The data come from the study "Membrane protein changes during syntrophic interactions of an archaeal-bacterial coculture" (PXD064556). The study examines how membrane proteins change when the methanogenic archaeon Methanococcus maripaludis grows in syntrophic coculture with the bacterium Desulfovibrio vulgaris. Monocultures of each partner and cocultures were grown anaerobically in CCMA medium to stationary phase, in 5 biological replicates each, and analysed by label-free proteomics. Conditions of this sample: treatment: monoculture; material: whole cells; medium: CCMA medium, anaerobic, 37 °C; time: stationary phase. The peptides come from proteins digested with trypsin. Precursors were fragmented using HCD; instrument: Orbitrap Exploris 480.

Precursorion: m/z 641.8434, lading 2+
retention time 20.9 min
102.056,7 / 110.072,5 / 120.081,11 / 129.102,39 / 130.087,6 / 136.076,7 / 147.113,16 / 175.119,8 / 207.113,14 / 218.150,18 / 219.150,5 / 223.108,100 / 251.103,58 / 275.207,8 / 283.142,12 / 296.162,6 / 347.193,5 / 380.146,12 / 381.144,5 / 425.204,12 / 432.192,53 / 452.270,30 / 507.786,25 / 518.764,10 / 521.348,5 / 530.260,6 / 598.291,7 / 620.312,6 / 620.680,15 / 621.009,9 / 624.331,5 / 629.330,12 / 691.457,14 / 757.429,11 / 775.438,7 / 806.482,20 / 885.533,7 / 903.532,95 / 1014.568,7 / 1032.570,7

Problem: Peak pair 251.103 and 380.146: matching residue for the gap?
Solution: The step is 129.043; glutamate (E) has residue mass 129.043 and matches it.

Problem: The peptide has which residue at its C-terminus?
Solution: The residue is lysine (K).

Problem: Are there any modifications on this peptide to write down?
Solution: Yes. Modification entry: deamidation on N5.

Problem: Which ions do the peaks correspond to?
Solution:
147.113  y1
275.207  y2
521.348  y4
691.457  y6
806.482  y7
903.532  y8
452.270  y8^2
1032.570  y9
251.103  b2
380.146  b3
129.102  y1-18
130.087  y1-17
1014.568  y9-18
507.786  y9-18^2
223.108  a2
530.260  internal PN[Deamidated]GLF
629.330  internal PN[Deamidated]GLFV
102.056  immonium E
120.081  immonium F
136.076  immonium Y

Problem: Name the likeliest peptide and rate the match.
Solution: SYEPN[Deamidated]GLFVKK
Estimated probability: 99%
Lower-ranked matches: -

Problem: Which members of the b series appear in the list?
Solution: b2 and b3.

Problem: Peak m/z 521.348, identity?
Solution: m/z: 521.348 | Ion: y4 | Description: the last 4 residues (FVKK), charge 1+

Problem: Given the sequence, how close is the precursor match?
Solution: Compared with the calculated m/z (641.8375), the error amounts to +9.1 ppm.

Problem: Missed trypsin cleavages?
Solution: The count is 1, after K10.